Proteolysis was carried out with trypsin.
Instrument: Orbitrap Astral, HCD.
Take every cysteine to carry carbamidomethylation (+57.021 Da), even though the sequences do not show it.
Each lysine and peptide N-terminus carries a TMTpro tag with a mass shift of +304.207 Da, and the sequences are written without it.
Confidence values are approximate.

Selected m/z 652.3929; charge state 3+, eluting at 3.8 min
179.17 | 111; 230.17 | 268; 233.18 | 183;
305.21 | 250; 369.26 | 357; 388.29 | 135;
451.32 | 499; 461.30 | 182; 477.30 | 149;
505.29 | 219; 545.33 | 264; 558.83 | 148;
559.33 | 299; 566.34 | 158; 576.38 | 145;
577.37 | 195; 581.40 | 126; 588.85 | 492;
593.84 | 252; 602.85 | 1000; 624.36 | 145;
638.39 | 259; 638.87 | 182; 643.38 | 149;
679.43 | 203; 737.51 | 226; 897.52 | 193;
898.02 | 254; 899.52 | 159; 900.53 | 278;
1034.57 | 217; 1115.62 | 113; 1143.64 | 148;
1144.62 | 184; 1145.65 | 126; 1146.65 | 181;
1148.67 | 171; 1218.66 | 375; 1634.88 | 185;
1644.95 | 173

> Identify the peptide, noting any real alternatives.
- KPSPEELDK | almost certain, 99%

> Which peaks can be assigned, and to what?
intact tag (305.21), b1^2 (369.26), y1 (451.32), b3^2 (461.30), y2 (566.34), b6^2 (638.87), y3 (679.43), b1 (737.51), y6 (1034.57), y8 (1218.66)

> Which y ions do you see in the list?
y1, y2, y3, y6 and y8.